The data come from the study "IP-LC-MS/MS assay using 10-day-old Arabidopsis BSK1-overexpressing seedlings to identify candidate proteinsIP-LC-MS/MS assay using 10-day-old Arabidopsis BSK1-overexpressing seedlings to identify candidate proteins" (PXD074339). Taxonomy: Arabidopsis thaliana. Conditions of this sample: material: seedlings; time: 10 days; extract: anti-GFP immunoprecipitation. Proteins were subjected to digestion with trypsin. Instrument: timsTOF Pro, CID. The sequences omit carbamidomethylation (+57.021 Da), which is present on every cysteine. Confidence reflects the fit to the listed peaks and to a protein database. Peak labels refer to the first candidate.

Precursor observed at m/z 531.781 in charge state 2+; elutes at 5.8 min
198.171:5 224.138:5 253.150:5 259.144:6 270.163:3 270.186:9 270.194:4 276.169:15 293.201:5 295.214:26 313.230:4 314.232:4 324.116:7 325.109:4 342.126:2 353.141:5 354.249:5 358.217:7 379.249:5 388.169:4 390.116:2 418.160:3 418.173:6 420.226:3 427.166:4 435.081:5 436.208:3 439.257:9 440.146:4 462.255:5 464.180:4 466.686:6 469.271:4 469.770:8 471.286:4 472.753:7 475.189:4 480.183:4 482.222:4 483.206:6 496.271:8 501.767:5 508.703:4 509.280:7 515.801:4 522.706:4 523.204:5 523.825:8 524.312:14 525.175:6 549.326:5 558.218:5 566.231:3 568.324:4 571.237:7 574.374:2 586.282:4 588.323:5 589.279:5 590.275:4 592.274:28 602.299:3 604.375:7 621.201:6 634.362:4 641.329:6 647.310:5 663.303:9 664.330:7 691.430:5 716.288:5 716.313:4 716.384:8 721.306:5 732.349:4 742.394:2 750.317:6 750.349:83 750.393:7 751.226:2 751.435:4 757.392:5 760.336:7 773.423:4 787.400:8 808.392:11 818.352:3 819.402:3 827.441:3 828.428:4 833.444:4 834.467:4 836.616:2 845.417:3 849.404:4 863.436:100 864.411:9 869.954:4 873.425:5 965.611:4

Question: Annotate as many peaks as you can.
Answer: 276.169 [y2]; 592.274 [y5]; 663.303 [y6]; 750.349 [y7]; 863.436 [y8]; 496.271 [y9^2+]; 313.230 [b3]; 471.286 [b5]; 787.400 [b8]; 259.144 [y2-NH3]; 845.417 [y8-H2O]; 295.214 [b3-H2O]; 436.208 [b9-NH3^2+]; 418.160 [internal SNDT]

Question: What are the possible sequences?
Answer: AKLSASNDTR
Chance of being right: 99%

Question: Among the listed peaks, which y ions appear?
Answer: y2, y5, y6, y7, y8 and y9.

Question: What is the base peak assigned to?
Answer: m/z: 863.436 | Ion: y8 | Description: the last 8 residues (LSASNDTR), charge 1+

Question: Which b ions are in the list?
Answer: b3, b5 and b8.